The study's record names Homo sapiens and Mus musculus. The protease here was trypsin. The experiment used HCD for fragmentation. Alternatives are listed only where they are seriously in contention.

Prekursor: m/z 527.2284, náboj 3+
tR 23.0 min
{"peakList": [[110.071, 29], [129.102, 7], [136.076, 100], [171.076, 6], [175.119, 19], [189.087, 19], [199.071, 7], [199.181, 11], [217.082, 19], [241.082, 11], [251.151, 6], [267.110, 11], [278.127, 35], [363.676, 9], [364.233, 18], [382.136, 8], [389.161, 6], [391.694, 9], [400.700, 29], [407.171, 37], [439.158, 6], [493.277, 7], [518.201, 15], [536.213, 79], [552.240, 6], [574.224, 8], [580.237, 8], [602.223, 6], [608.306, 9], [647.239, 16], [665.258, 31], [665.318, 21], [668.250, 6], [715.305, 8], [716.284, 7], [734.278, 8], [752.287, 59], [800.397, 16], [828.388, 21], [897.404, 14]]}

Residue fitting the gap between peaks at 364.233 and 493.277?
That is a gap of 129.044, so it matches glutamate (E) (residue mass 129.043).

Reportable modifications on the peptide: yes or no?
No reportable modification.

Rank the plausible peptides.
IIHEDGYSEEECR
Confidence in the match: 0.99

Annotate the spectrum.
110.071: immonium H, 136.076: immonium Y, 175.119: y(1), 189.087: SE-CO internal, 199.071: SE-H2O internal, 199.181: a(2), 217.082: SE internal, 251.151: IH internal, 267.110: HE internal, 278.127: y(2), 364.233: b(3), 382.136: HED internal, 389.161: y(3)-H2O, 407.171: y(3), 439.158: HEDG internal, 493.277: b(4), 518.201: y(4)-H2O, 536.213: y(4), 608.306: b(5), 647.239: y(5)-H2O, 665.258: y(5), 665.318: b(6), 668.250: y(11)-H2O++, 734.278: y(6)-H2O, 752.287: y(6), 800.397: a(7), 828.388: b(7), 897.404: b(8)-H2O

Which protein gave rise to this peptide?
Guanine nucleotide-binding protein G(i) subunit alpha-2 (GNAI2, P04899, Homo sapiens), residues 55 to 67; the same sequence is also encoded elsewhere (other genes: 1).

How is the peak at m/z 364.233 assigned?
m/z 364.233 is labelled b(3), which refers to the first 3 residues (IIH), charge 1+.

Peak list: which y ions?
y1, y2, y3, y4, y5 and y6.

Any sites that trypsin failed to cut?
The peptide contains none.